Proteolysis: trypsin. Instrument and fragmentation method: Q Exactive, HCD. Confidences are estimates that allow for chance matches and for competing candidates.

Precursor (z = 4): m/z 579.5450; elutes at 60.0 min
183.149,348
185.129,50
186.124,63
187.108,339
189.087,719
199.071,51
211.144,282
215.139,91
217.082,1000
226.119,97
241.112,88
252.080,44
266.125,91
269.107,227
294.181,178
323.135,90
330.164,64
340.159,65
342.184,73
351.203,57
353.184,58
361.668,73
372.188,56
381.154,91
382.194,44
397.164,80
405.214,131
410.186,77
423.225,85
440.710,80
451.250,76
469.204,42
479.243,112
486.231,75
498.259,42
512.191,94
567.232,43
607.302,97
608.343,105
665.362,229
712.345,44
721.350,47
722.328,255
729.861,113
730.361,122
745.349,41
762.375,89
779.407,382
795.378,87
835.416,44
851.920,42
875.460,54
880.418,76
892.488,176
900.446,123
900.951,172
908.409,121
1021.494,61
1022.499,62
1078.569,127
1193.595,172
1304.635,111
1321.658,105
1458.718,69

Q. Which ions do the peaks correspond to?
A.
y2+ +FK: 294.181
y3+ +E: 423.225
y4+ +K(cam): 608.343
y5+ +G: 665.362
y6+ +N: 779.407
y7+ +L: 892.488
y8+ +W: 1078.569
y9+ +D: 1193.595
y10+ +Q: 1321.658
y11+ +H: 1458.718
y11++: 729.861
y12++ +M: 795.378
y13++ +I: 851.920
y14++ +P: 900.446
b2+ +SV: 187.108
b12++: 712.345
y3-H2O+: 405.214
y6-NH3+: 762.375
y7-NH3+: 875.460
y10-NH3+: 1304.635
y11-NH3++: 721.350
b5-H2O+: 498.259
int(SEL): 330.164
int(PIM): 342.184
int(GK(cam)E): 372.188
int(HQD): 381.154
int(IMH): 382.194
int(MHQ): 397.164
int(PIMH): 479.243
int(NGK(cam)E): 486.231
int(MHQD): 512.191
int(HQDW): 567.232
int(PIMHQ): 607.302
int(PIMHQD): 722.328
y11++ 13C: 730.361
y14++ 13C: 900.951

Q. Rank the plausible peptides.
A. SVSELPIMHQDWLNGK(cam)EFK (confidence 90%)